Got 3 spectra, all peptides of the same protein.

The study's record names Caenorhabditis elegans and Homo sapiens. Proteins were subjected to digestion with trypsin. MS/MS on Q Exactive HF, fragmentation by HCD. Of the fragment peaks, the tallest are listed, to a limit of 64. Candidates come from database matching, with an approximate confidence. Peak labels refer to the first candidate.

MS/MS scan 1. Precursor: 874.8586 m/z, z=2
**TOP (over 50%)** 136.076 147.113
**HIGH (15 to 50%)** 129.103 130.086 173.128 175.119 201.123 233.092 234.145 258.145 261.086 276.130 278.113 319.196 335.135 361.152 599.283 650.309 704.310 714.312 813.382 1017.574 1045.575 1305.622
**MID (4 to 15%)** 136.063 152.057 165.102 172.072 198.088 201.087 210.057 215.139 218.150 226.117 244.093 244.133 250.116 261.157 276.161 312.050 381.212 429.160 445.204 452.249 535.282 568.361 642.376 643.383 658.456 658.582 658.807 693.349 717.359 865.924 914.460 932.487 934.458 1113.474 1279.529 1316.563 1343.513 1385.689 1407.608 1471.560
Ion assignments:
| m/z | ion |
|---|---|
| 129.10 | y_1-H2O |
| 130.09 | y_1-NH3 |
| 136.08 | imm Y |
| 147.11 | y_1 |
| 234.15 | y_2 |
| 244.09 | internal-GAD |
| 250.12 | a_2 |
| 261.09 | b_2-NH3 |
| 278.11 | b_2 |
| 335.14 | b_3 |
| 381.21 | y_3 |
| 452.25 | y_4 |
| 599.28 | y_5 |
| 650.31 | y_6-CH4SO |
| 714.31 | y_6 |
| 813.38 | y_7 |
| 934.46 | y_9-CH4SO |
| 1113.47 | y_10 |
| 1407.61 | y_14-CH4SO |
First choice: YNGADDDNAVDM(ox)AFSK
Confidence in the match: secure
Alternative assignments: none in contention

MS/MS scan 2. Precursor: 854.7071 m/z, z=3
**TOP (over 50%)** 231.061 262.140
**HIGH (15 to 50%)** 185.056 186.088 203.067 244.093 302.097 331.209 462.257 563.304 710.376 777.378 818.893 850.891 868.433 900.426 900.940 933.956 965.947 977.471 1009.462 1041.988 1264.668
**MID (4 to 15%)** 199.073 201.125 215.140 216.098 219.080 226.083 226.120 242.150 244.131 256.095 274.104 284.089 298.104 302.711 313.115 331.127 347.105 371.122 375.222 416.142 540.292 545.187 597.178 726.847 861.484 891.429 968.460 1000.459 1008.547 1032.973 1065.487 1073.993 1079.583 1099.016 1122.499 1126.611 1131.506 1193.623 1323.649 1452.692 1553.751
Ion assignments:
| m/z | ion |
|---|---|
| 186.09 | internal-AN |
| 201.13 | internal-SI |
| 203.07 | a_2 |
| 216.10 | internal-NE-CO |
| 219.08 | internal-SM |
| 226.08 | internal-NE-H2O |
| 231.06 | b_2 |
| 244.09 | internal-NE |
| 244.13 | y_2-H2O |
| 262.14 | y_2 |
| 274.10 | a_3 |
| 284.09 | b_3-H2O |
| 302.10 | b_3 |
| 313.12 | internal-NES-H2O |
| 331.13 | internal-NES |
| 375.22 | y_3 |
| 416.14 | b_4 |
| 462.26 | y_4 |
| 540.29 | y_9 2+ |
| 545.19 | b_5 |
| 563.30 | y_5 |
| 710.38 | y_6 |
| 726.85 | y_12 2+ |
| 777.38 | y_13 2+ |
| 818.89 | y_14-CH4SO 2+ |
| 850.89 | y_14 2+ |
| 868.43 | y_15-CH4SO 2+ |
| 891.43 | y_15-H2O 2+ |
| 900.43 | y_15 2+ |
| 965.95 | y_16 2+ |
| 977.47 | y_17-CH4SO 2+ |
| 1000.46 | y_17-H2O 2+ |
| 1009.46 | y_17 2+ |
| 1041.99 | y_18-CH4SO 2+ |
| 1065.49 | y_18-NH3 2+ |
| 1073.99 | y_18 2+ |
| 1079.58 | y_9 |
| 1122.50 | y_19-NH3 2+ |
| 1323.65 | y_11 |
| 1452.69 | y_12 |
| 1553.75 | y_13 |
First choice: DDANESMVM(ox)TEEDRNVFTSIDK
Confidence in the match: secure
Alternative assignments: none in contention

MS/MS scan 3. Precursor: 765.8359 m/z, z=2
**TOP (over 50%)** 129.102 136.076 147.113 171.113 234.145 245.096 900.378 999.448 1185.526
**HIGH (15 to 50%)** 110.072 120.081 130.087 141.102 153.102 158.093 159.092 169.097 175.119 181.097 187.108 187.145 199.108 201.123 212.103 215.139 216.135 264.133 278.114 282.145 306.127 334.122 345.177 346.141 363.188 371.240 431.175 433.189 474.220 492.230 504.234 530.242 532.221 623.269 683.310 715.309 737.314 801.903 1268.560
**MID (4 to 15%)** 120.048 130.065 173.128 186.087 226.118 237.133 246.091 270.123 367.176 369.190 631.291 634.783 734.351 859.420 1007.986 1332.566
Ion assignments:
| m/z | ion |
|---|---|
| 129.10 | y_1-H2O |
| 130.09 | y_1-NH3 |
| 136.08 | imm Y |
| 147.11 | y_1 |
| 159.09 | imm W |
| 171.11 | a_2 |
| 181.10 | b_2-H2O |
| 199.11 | b_2 |
| 216.14 | y_2-H2O |
| 234.15 | y_2 |
| 245.10 | internal-PM(ox) |
| 246.09 | internal-NM |
| 278.11 | internal-YN |
| 282.15 | b_3-CH4SO |
| 306.13 | internal-M(ox)W-CO |
| 334.12 | internal-M(ox)W |
| 345.18 | y_3-H2O |
| 346.14 | b_3 |
| 363.19 | y_3 |
| 431.18 | internal-PM(ox)W |
| 433.19 | internal-M(ox)WV |
| 474.22 | y_4-H2O |
| 492.23 | y_4 |
| 530.24 | internal-PM(ox)WV |
| 532.22 | b_4 |
| 623.27 | y_5 |
| 631.29 | b_5 |
| 683.31 | y_11-CH4SO 2+ |
| 715.31 | y_11 2+ |
| 737.31 | y_6 |
| 900.38 | y_7 |
| 999.45 | y_8 |
| 1185.53 | y_9 |
| 1268.56 | y_10-CH4SO |
| 1332.57 | y_10 |
First choice: TPM(ox)WVYNMEESK
Confidence in the match: secure
Alternative assignments: none in contention

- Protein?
  DNA topoisomerase 2 top-2 (top-2, Q23670, Caenorhabditis elegans).